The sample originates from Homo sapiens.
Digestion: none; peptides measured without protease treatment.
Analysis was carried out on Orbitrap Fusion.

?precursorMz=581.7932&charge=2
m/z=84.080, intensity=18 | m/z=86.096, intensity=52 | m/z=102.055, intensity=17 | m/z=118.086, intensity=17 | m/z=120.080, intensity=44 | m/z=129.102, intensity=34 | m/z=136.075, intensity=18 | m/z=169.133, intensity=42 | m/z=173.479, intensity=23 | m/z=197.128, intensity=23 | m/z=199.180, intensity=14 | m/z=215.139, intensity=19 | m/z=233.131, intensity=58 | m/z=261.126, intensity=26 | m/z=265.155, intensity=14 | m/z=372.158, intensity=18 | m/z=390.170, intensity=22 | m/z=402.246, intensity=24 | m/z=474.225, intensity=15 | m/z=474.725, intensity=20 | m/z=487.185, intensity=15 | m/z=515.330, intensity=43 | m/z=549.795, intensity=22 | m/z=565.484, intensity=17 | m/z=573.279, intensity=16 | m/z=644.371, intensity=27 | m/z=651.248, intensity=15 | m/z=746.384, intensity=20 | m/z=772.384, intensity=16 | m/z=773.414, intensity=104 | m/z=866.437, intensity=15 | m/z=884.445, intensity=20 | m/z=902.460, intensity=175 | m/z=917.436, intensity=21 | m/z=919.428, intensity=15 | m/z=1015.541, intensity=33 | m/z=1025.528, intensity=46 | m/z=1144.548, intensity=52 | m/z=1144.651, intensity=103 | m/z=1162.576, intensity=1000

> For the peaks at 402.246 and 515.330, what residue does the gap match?
Measured gap 113.084 versus residue mass 113.084: a match to leucine or isoleucine (L/I).

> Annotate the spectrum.
- 402.25: y(3)
- 515.33: y(4)
- 644.37: y(5)
- 773.41: y(6)
- 902.46: y(7)
- 1015.54: y(8)
- 261.13: b(2)
- 390.17: b(3)
- 917.44: b(7)
- 884.45: y(7)-18
- 197.13: b(2)-64
- 372.16: b(3)-18
- 233.13: a(2)
- 549.80: prec-64^2
- 573.28: prec-17^2
- 1162.58: prec
- 86.10: immonium L/I
- 102.06: immonium E

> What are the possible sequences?
M(ox)LEEELRNL
Probability correct: 99%
Not ruled out: none close

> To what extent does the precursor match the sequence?
The error is +1.6 ppm, given a calculated m/z of 581.7923.

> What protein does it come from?
Desmoplakin (DSP, P15924), residues 1719 to 1727.

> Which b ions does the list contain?
b2, b3 and b7.

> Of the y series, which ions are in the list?
y3, y4, y5, y6, y7 and y8.